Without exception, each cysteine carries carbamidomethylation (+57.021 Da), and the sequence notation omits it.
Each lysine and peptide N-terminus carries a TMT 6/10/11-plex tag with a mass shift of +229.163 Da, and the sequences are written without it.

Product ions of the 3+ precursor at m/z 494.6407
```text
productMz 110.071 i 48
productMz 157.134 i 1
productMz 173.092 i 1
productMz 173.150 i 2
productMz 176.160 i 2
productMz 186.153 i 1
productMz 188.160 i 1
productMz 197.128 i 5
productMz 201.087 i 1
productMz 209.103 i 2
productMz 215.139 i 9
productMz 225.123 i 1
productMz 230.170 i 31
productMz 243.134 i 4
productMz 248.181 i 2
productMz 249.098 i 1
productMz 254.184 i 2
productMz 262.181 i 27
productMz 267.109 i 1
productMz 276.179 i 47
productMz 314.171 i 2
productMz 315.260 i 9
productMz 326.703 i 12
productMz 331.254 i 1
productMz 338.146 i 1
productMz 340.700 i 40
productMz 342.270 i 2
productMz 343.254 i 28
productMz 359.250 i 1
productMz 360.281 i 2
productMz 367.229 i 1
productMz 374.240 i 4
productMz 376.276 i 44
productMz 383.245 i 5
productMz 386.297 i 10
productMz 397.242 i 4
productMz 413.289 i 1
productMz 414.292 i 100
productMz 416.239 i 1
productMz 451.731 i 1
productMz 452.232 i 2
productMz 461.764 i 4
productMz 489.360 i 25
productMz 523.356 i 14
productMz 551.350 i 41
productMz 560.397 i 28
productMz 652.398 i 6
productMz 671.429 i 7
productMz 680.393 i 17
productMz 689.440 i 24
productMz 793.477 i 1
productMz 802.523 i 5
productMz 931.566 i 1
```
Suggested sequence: LAHEIEALK
Confidence: confident, 99%
Modifications: only the fixed ones
Theoretical neutral mass: 1480.9019 Da
Mass error: -1.1 ppm
Bond coverage: 8 of 8
Stretches of unproven order: none
Matched peaks: 376.276 (y1); 489.360 (y2); 560.397 (y3); 689.440 (y4); 802.523 (y5); 931.566 (y6); 343.254 (b1); 414.292 (b2); 551.350 (b3); 276.179 (b3^2+); 680.393 (b4); 340.700 (b4^2+); 793.477 (b5); 397.242 (b5^2+); 461.764 (b6^2+); 359.250 (y1-NH3); 671.429 (y4-H2O); 315.260 (a1); 386.297 (a2); 523.356 (a3); 652.398 (a4); 173.092 (internal EA-CO); 201.087 (internal EA); 209.103 (internal AH); 215.139 (internal EI-CO); 225.123 (internal EI-H2O); 243.134 (internal EI); 249.098 (internal HE-H2O); 267.109 (internal HE); 314.171 (internal IEA); 338.146 (internal AHE); 110.071 (immonium H); 230.170 (cleaved tag)

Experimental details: The specimen is from Mus musculus. Experimental condition: strain: C57BL/6J background; material: hippocampus; time: postnatal day 20; extract: total proteome (phospho-enrichment flow-through), high-pH reversed-phase fraction; tmt mix: 5 control and 5 Ndr1/2 double knockout hippocampi; fraction: high-pH fraction 4. Proteins were subjected to digestion with trypsin. MS/MS on Orbitrap Eclipse, fragmentation by HCD.